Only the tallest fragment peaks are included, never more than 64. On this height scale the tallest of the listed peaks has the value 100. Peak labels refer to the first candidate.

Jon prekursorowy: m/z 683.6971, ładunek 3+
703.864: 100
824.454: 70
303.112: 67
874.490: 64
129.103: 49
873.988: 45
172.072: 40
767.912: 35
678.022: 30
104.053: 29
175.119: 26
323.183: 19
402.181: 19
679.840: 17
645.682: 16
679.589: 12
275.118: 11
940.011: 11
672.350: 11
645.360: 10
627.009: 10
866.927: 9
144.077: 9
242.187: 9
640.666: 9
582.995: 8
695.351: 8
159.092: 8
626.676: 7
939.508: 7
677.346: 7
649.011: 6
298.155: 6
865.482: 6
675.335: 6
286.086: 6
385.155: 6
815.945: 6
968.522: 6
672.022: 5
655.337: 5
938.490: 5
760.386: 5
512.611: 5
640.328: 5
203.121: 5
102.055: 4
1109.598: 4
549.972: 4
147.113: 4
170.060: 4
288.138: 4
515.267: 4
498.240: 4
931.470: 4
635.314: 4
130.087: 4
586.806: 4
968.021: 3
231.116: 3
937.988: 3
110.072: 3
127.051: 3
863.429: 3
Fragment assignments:
immonium M	104.053
immonium H	110.072
a2	144.077
immonium W	159.092
b2	172.072
y1	175.119
int(MV-CO)	203.121
int(MV)	231.116
int(LK)	242.187
a3	275.118
b3-NH3	286.086
int(GMV)	288.138
b3	303.112
y4(2+)	323.183
b4-NH3	385.155
b4	402.181
b5-NH3	498.240
b5	515.267
y13(3+)	582.995
y8(2+)	586.806
y14(3+)	626.676
y14(3+) M+1	627.009
y4	645.360
y15(3+)	645.682
y9(2+)	655.337
prec-NH3(3+)	678.022
y10-NH3(2+)	695.351
y10(2+)	703.864
y5	760.386
y11(2+)	767.912
y12-NH3(2+)	815.945
y12(2+)	824.454
y13-NH3(2+)	865.482
y13(2+)	873.988
y13(2+) M+1	874.490
b15(2+)	937.988
b15(2+) M+1	938.490
y14(2+)	939.508
y14(2+) M+1	940.011
y15(2+)	968.021
y15(2+) M+1	968.522
Hits:
* NGMVLKPHFHKDWQRR (very high, 99%)
Mods: none | Precursor error: +2.7 ppm | Bonds covered: 11 of 15 | Protein: Large ribosomal subunit protein eL13 (RPL13, P26373) | Location: 6-21 | Precursor neutral mass: 2048.069 Da | Order not shown by the fragments: F9-K11, W13-R15

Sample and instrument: In terms of species, the sample is from Homo sapiens. Sample details: strain: K562; material: cytoplasmic fraction; extract: total protein; method: nanoLC-MS/MS Q Exactive Plus, data-dependent; fraction: unfractionated. Protein digestion was performed with trypsin. Fragmentation type: HCD.